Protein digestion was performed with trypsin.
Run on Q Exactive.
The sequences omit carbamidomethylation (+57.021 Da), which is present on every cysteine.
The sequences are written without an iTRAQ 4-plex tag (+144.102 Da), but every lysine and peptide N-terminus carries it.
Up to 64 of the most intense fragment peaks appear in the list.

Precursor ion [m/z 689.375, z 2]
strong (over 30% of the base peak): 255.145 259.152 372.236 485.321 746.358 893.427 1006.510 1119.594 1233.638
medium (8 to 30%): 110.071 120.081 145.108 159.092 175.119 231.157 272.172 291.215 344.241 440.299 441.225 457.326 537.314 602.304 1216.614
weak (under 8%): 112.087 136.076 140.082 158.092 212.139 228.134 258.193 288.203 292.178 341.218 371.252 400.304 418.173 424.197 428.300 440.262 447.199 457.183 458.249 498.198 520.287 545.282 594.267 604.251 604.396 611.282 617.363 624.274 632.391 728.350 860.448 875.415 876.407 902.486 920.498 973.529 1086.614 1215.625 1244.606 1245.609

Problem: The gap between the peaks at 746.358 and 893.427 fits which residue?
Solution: Between the peaks lies a gap of 147.069, matching phenylalanine (F), for which the residue mass is 147.068.

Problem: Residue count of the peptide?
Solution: 11 residues long.

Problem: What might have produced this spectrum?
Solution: NLLFGSGSWPR
Certainty: 99%

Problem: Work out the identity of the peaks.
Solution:
y1	175.119
y2	272.172
y3	458.249
y4	545.282
y5	602.304
y7	746.358
y8	893.427
y9	1006.510
y10	1119.594
b1	259.152
b2	372.236
b3	485.321
b4	632.391
b8	920.498
y1-NH3	158.092
y2-NH3	255.145
y3-NH3	441.225
y7-H2O	728.350
y8-H2O	875.415
y8-NH3	876.407
b8-H2O	902.486
a1	231.157
a2	344.241
a3	457.326
a4	604.396
internal-SGSW	418.173
immonium R-NH3	112.087
immonium F	120.081
immonium W	159.092
tag ion	145.108